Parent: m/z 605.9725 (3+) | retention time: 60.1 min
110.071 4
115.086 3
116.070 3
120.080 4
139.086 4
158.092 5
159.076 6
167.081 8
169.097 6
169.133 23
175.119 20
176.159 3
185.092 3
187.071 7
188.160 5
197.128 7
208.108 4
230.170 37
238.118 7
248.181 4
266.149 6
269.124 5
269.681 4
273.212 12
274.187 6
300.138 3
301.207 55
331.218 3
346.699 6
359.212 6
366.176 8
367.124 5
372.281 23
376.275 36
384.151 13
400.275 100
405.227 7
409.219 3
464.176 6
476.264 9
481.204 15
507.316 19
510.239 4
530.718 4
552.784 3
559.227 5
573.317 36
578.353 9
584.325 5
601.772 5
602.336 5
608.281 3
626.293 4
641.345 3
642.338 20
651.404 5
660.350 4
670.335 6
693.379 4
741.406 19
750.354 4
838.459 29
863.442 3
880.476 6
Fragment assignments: [(158.092, "y1-NH3"), (169.097, "int PA"), (169.133, "int VP-CO"), (175.119, "y1"), (197.128, "int VP"), (230.170, "whole tag"), (269.124, "int PGN"), (273.212, "a1"), (274.187, "y2"), (300.138, "int PAM"), (301.207, "b1"), (366.176, "int PPGN"), (372.281, "a2"), (384.151, "int PGND"), (400.275, "b2"), (405.227, "y3"), (476.264, "y4"), (481.204, "int PPGND"), (573.317, "y5"), (642.338, "y6-H3PO4"), (651.404, "b5"), (741.406, "y7-H3PO4"), (838.459, "y8-H3PO4"), (863.442, "b7-NH3"), (880.476, "b7")]
Likeliest peptide: [TMT6plex]-AVPPGNDPVS[Phospho]PAMVR
Reliability: confident, 99%
Modified residues: a TMT 6/10/11-plex tag on the N-terminus and phosphorylation on S10
Elemental formula: C73[13C]4H128N20[15N]O25PS
Calculated mass: 1814.8953 Da
Share of listed intensity explained: 67%
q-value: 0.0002
Taxon: Homo sapiens

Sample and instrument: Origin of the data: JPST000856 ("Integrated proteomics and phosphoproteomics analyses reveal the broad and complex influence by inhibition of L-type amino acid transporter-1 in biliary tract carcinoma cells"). The specimen is from Homo sapiens. The sample: strain: KKU-213; material: biliary tract cancer cells; extract: IMAC phosphopeptide enrichment. Enzyme: trypsin. The data come from Q Exactive.